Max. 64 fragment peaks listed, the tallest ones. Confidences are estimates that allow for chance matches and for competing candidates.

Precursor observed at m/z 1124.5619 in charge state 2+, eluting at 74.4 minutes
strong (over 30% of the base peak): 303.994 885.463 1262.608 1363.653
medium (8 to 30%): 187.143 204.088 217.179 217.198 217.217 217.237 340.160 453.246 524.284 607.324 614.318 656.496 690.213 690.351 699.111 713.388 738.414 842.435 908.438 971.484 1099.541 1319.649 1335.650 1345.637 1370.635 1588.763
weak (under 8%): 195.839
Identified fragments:
885.463 → y8
614.318 → b5
713.388 → b6 +V
842.435 → b7 +E
971.484 → b8 +E
1099.541 → b9 +Q
1262.608 → b10 +Y
1363.653 → b11 +T
1588.763 → b13 +PQ
908.438 → b15^2+ +NL
1345.637 → b11-H2O
1335.650 → a11
340.160 → PQN internal
453.246 → PQNL internal
524.284 → PQNLA internal
Rank 1: RTNEIVEEQYTPQNLATLE
Certainty: 99%
Modified residues: none
Chemical formula: C96H154N26O36
Precursor mass error: +3.3 ppm
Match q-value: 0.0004
From protein: Secretogranin-2 (SCG2, P20616)
Position in protein: 180-198
Measured neutral mass: 2247.109 Da
Residues whose order the peaks leave open: R1-I5, P12-Q13, N14-L15, A16-E19

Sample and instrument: Source species: Bos taurus. Experimental condition: material: hypothalamic arcuate nucleus. The digestion used trypsin. The measurements used Q Exactive HF as the mass spectrometer and HCD for fragmentation.